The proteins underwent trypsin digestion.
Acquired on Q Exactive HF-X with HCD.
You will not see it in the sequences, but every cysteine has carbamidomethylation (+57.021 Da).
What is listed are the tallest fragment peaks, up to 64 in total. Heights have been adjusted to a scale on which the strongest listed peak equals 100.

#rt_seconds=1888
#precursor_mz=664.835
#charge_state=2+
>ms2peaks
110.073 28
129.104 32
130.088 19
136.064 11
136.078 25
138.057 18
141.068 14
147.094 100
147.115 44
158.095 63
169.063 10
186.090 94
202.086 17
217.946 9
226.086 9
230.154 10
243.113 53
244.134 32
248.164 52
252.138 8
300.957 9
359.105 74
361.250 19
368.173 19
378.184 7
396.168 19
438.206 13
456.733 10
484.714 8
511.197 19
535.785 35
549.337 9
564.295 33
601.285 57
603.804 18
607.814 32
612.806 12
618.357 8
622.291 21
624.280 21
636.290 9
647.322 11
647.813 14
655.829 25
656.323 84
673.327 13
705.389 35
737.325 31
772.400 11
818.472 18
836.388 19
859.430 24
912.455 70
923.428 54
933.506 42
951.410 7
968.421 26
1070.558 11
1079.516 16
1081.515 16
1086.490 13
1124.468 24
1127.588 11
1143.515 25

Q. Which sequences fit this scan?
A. {"NSGHDISQELTK": "99%"}

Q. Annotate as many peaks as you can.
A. 110.073 -> Imm-H, 129.104 -> y1-H2O, 130.088 -> y1-NH3, 147.115 -> y1, 202.086 -> b2, 230.154 -> y2-H2O, 248.164 -> y2, 361.250 -> y3, 368.173 -> a4, 396.168 -> b4, 484.714 -> b9^2+, 511.197 -> b5, 535.785 -> y9^2+, 564.295 -> y10^2+, 607.814 -> y11^2+, 618.357 -> y5, 624.280 -> b6, 655.829 -> precursor-H2O^2+, 656.323 -> precursor-NH3^2+, 705.389 -> y6, 818.472 -> y7, 933.506 -> y8, 968.421 -> b9, 1070.558 -> y9, 1081.515 -> b10, 1127.588 -> y10
Further peaks fit a co-eluting peptide: NAGYSVDGAM[Oxidation]AEK (2+, m/z 664.80): 186.090 -> b2, 243.113 -> b3, 622.291 -> y6, 737.325 -> y7, 836.388 -> y8, 923.428 -> y9, 1086.490 -> y10, 1143.515 -> y11